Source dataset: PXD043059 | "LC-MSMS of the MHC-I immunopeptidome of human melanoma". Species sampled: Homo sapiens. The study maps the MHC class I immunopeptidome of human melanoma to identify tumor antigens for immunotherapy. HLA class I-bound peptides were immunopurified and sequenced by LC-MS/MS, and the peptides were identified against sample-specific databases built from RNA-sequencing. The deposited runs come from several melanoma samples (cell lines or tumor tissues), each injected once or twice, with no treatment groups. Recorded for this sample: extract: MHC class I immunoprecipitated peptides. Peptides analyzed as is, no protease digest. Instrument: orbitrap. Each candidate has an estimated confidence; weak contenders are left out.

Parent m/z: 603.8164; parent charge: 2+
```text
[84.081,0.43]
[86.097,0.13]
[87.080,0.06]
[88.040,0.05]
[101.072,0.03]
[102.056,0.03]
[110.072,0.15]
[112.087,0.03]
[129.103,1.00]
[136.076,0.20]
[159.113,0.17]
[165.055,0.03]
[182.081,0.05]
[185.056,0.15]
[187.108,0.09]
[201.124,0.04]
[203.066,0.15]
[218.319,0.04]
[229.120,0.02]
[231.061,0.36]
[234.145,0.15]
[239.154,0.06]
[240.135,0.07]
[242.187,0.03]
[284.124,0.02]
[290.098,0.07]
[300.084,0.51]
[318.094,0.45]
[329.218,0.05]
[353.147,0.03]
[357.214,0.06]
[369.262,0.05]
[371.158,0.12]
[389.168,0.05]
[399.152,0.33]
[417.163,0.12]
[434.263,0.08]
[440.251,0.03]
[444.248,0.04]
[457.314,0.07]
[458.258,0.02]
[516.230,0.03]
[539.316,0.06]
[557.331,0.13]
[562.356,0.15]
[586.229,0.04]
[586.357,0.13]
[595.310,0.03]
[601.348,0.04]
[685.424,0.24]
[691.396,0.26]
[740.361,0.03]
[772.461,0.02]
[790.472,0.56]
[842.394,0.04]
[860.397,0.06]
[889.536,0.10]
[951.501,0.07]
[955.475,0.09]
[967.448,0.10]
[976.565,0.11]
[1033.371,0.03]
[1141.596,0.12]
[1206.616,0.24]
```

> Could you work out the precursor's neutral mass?
1205.618 Da, calculated as (m/z − 1.00728) × 2.

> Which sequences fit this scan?
DDSVVEKSLKS (very strong)

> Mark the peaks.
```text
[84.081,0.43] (K-NH3 immonium)
[86.097,0.13] (L/I immonium)
[87.080,0.06] (n/a)
[88.040,0.05] (a_1)
[101.072,0.03] (n/a)
[102.056,0.03] (E immonium)
[110.072,0.15] (n/a)
[112.087,0.03] (n/a)
[129.103,1.00] (n/a)
[136.076,0.20] (n/a)
[159.113,0.17] (internal SV-CO)
[165.055,0.03] (n/a)
[182.081,0.05] (n/a)
[185.056,0.15] (n/a)
[187.108,0.09] (internal SV)
[201.124,0.04] (internal SL)
[203.066,0.15] (a_2)
[218.319,0.04] (n/a)
[229.120,0.02] (internal VE)
[231.061,0.36] (b_2)
[234.145,0.15] (y_2)
[239.154,0.06] (n/a)
[240.135,0.07] (n/a)
[242.187,0.03] (internal LK)
[284.124,0.02] (n/a)
[290.098,0.07] (a_3)
[300.084,0.51] (b_3-H2O)
[318.094,0.45] (b_3)
[329.218,0.05] (y_3-H2O)
[353.147,0.03] (n/a)
[357.214,0.06] (internal VEK)
[369.262,0.05] (n/a)
[371.158,0.12] (n/a)
[389.168,0.05] (a_4)
[399.152,0.33] (b_4-H2O)
[417.163,0.12] (b_4)
[434.263,0.08] (y_4)
[440.251,0.03] (n/a)
[444.248,0.04] (internal VEKS)
[457.314,0.07] (internal KSLK)
[458.258,0.02] (internal EKSL)
[516.230,0.03] (b_5)
[539.316,0.06] (n/a)
[557.331,0.13] (n/a)
[562.356,0.15] (y_5)
[586.229,0.04] (n/a)
[586.357,0.13] (n/a)
[595.310,0.03] (precursor-NH3²⁺)
[601.348,0.04] (n/a)
[685.424,0.24] (n/a)
[691.396,0.26] (y_6)
[740.361,0.03] (n/a)
[772.461,0.02] (y_7-H2O)
[790.472,0.56] (y_7)
[842.394,0.04] (b_8-H2O)
[860.397,0.06] (b_8)
[889.536,0.10] (y_8)
[951.501,0.07] (n/a)
[955.475,0.09] (b_9-H2O)
[967.448,0.10] (n/a)
[976.565,0.11] (y_9)
[1033.371,0.03] (n/a)
[1141.596,0.12] (n/a)
[1206.616,0.24] (precursor)
```

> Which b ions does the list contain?
b2, b3, b4, b5 and b8.

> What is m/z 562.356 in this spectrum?
That's y_5 at m/z 562.356, in other words the last 5 residues (KSLKS), charge 1+.